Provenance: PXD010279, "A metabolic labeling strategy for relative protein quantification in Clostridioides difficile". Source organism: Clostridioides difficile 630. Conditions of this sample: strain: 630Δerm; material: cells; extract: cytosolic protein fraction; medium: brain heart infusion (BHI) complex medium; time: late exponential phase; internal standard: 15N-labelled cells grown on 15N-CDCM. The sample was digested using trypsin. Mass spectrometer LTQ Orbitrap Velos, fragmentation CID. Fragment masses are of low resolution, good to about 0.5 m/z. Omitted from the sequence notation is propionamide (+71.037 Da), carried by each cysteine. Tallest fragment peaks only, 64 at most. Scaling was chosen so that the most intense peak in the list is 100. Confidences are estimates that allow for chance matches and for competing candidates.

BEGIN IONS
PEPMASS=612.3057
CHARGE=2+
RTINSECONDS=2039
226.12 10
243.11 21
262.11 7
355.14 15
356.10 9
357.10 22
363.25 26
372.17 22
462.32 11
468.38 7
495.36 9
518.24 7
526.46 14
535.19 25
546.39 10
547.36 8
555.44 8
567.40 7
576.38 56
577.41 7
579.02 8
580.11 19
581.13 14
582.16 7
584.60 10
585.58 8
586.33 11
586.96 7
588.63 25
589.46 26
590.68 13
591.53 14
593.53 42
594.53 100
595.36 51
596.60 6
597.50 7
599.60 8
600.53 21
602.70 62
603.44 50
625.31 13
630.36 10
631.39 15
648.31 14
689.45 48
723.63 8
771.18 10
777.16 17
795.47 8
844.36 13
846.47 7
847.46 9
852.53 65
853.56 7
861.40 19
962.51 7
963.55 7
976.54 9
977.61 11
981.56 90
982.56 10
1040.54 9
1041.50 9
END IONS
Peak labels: 226.12 b2-NH3; 243.11 b2; 262.11 y2; 355.14 b3-NH3; 363.25 y3; 372.17 b3; 462.32 y4; 518.24 b4-NH3; 535.19 b4; 555.44 y9 2+; 576.38 y5; 577.41 y5 isotope; 603.44 precursor-H2O 2+; 630.36 b5-H2O; 631.39 b5-NH3; 648.31 b5; 689.45 y6; 844.36 b7-NH3; 852.53 y7; 853.56 y7 isotope; 861.40 b7; 962.51 b8; 981.56 y8; 982.56 y8 isotope
Potential peptides:
1. NQEYINVTSR (confidence 99%)
Modified residues: none
Theoretical neutral mass: 1222.5942 Da
Intensity explained: 46%
Protein match: Rela/spot domain protein (CD630_17080, Q186R6)
Taxon: Clostridioides difficile